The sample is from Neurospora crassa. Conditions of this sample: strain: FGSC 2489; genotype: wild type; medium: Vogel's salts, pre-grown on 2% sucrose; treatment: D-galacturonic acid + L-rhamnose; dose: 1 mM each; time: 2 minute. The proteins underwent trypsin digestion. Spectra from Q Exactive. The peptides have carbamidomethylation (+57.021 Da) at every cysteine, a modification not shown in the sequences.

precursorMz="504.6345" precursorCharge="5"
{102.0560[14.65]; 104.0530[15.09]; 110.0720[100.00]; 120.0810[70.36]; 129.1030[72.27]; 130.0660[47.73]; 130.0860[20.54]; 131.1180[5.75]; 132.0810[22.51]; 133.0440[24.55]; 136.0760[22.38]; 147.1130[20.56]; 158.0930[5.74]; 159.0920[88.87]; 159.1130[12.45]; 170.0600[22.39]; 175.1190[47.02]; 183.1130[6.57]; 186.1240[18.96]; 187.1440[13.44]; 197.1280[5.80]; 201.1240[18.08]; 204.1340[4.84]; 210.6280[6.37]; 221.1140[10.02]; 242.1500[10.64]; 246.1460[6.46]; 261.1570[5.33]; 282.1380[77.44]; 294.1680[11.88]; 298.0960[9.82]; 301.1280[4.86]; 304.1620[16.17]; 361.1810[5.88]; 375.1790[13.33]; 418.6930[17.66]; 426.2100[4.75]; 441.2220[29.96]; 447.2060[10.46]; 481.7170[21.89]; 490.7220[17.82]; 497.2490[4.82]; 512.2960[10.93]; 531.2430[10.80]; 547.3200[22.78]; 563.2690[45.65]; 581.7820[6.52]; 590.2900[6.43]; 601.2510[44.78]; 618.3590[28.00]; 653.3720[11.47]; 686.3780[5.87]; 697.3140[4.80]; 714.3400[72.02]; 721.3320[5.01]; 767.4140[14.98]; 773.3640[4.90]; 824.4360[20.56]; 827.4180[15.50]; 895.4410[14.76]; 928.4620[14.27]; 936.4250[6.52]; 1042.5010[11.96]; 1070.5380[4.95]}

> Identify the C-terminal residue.
Arginine (R)

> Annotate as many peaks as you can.
imm H 110.0720, imm W 159.0920, b5^2 282.1380, y5 714.3400, y1 175.1190, b5 563.2690, y4 601.2510, y3 441.2220, imm C(cam) 133.0440, b9-H2O^2 481.7170, int. VT 201.1240, b9^2 490.7220, b7^2 418.6930, y2 304.1620, y6 827.4180, imm E 102.0560, y7 928.4620, b6^2 375.1790, y8 1042.5010, b2 294.1680, b10-H2O^2 531.2430, b8^2 447.2060, y3^2 221.1140, int. CH 298.0960, int. VT-H2O 183.1130, b11-H2O^2 581.7820, y9^2 590.2900, y1-NH3 158.0930, y4^2 301.1280, y5-NH3 697.3140, int. RGPD 426.2100

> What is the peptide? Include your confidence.
  HRGPDWSGSVTCHNTILCHER, 99%

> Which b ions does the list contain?
b2, b5, b6, b7, b8 and b9.